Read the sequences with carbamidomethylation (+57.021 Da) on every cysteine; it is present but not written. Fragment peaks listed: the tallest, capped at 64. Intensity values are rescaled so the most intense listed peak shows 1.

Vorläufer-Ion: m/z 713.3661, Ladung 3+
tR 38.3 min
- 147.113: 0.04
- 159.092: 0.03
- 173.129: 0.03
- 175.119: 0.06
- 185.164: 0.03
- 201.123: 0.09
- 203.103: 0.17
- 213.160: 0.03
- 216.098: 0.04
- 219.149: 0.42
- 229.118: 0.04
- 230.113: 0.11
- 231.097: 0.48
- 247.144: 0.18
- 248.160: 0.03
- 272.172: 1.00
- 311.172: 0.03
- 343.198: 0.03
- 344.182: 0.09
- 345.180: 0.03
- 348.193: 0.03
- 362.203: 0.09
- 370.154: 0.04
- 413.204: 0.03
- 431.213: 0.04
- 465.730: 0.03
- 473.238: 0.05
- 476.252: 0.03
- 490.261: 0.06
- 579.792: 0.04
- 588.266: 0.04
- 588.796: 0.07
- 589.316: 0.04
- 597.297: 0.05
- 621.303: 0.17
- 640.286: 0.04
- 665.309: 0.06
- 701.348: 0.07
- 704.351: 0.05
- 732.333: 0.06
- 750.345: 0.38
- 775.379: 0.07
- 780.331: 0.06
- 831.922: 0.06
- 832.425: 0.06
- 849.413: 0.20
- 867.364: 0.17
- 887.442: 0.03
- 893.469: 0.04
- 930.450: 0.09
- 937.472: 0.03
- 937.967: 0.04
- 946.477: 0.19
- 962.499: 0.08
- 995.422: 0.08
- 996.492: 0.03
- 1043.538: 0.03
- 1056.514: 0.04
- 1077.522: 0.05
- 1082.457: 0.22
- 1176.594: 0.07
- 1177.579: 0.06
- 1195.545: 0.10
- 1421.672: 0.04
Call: FVTQIKDQTDLVEMQNTK 99%
PTMs: none | Formula: C92H152N24O32S | Theoretical neutral mass: 2137.0725 Da | Matched intensity: 47% | Species: Psylliodes chrysocephalus | Observed mass: 2137.076 Da
Annotation: 147.113 = y1 | 248.160 = y2 | 362.203 = y3 | 490.261 = y4 | 621.303 = y5 | 750.345 = y6 | 849.413 = y7 | 962.499 = y8 | 1077.522 = y9 | 775.379 = y13++ | 831.922 = y14++ | 946.477 = y16++ | 247.144 = b2 | 348.193 = b3 | 476.252 = b4 | 1176.594 = b10 | 588.796 = b10++ | 996.492 = b17++ | 345.180 = y3-NH3 | 473.238 = y4-NH3 | 732.333 = y6-H2O | 887.442 = y15-NH3++ | 937.967 = y16-NH3++ | 579.792 = b10-H2O++ | 219.149 = a2 | 173.129 = internal VT-CO | 185.164 = internal LV-CO | 201.123 = internal VT | 213.160 = internal LV | 216.098 = internal NT | 229.118 = internal DL | 230.113 = internal TQ | 343.198 = internal TQI | 832.425 = y14++ isotope
Likely co-fragmented peptide: TELSQSDMFDPR [z=2] - 175.119 = y1 | 231.097 = b2 | 272.172 = y2 | 344.182 = b3 | 431.213 = b4 | 665.309 = y5 | 780.331 = y6 | 867.364 = y7 | 995.422 = y8 | 1082.457 = y9 | 1195.545 = y10

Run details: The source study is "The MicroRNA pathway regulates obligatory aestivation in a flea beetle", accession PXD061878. Species: Psylliodes chrysocephalus. Recorded for this sample: material: whole body, adult females (pool of 4). Protease used: trypsin. Instrument: Q Exactive; fragmentation: HCD.